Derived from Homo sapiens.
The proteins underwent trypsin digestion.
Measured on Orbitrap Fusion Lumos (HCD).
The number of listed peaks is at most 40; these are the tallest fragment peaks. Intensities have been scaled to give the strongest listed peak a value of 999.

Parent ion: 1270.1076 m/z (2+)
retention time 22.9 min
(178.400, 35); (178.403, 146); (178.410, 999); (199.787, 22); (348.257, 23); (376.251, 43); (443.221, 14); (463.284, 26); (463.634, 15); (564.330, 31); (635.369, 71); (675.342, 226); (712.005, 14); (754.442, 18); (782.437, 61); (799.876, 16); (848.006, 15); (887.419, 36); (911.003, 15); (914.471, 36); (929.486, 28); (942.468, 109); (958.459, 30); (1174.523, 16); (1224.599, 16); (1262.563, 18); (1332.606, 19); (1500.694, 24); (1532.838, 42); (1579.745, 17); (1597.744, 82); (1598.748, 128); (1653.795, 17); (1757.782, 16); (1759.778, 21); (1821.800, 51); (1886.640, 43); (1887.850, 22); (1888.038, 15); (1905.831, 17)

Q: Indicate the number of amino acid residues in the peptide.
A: The peptide is 23 residues long.

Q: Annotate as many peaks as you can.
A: a1 (348.257); b1 (376.251); b2 (463.284); b3 (564.330); b4 (635.369); y7 (675.342); a5 (754.442); b5 (782.437); y9 (887.419); a6 (914.471); b6 (942.468); y10 (958.459); y12 (1174.523); y14 (1332.606); y16 (1500.694); y17-H2O (1579.745); y17 (1597.744); y17 isotope (1598.748); y18 (1757.782)

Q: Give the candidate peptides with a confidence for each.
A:
1) [TMTpro]-ASTAFC[Carbamidomethyl]PPAASSEAPDGPSSTAR (99%)

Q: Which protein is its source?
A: Membrane-associated phosphatidylinositol transfer protein 1 (PITPNM1, O00562), residues 663 to 685.

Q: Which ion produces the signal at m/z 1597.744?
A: Peak m/z 1597.744 -> y17: the last 17 residues (PPAASSEAPDGPSSTAR), charge 1+.

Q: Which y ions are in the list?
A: y7, y9, y10, y12, y14, y16, y17 and y18.